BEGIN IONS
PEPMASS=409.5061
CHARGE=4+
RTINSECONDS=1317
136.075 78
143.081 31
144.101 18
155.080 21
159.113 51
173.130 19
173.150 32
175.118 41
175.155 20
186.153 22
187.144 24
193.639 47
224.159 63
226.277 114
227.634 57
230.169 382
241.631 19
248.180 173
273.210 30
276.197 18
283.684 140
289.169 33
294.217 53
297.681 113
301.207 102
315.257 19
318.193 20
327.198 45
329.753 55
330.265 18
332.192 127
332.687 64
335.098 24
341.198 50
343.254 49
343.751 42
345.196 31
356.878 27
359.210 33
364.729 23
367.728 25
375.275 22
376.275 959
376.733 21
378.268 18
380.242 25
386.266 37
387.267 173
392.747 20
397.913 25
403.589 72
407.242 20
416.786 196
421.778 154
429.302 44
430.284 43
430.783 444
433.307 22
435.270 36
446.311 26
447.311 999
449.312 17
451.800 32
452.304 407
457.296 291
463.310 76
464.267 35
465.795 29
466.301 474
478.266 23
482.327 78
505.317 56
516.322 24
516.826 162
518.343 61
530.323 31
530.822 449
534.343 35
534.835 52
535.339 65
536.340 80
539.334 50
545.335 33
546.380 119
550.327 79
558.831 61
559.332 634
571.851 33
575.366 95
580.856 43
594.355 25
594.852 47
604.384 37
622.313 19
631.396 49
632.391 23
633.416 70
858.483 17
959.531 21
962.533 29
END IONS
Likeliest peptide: [TMT6plex]-K[TMT6plex]VSSAEGAAK[TMT6plex]
Posterior probability: 99%
Calculated mass: 1633.9972 Da; Intensity explained: 57%; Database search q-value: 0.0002; Protein: Non-histone chromosomal protein HMG-14 (HMGN1, P05114); Species: Homo sapiens; Order not shown by the fragments: none
Peak identities: 376.275 (y1) | 447.311 (y2) | 224.159 (y2²⁺) | 518.343 (y3) | 575.366 (y4) | 294.217 (b1²⁺) | 343.751 (b2²⁺) | 387.267 (b3²⁺) | 430.783 (b4²⁺) | 466.301 (b5²⁺) | 530.822 (b6²⁺) | 559.332 (b7²⁺) | 594.852 (b8²⁺) | 429.302 (y2-H2O) | 430.284 (y2-NH3) | 421.778 (b4-H2O²⁺) | 457.296 (b5-H2O²⁺) | 550.327 (b7-H2O²⁺) | 143.081 (AA internal) | 230.169 (cleaved tag)

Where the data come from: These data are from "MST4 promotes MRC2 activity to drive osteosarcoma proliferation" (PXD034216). In terms of species, the sample is from Homo sapiens. The protease used was trypsin. The fragmentation method was HCD, and the measurements were made on Orbitrap Fusion.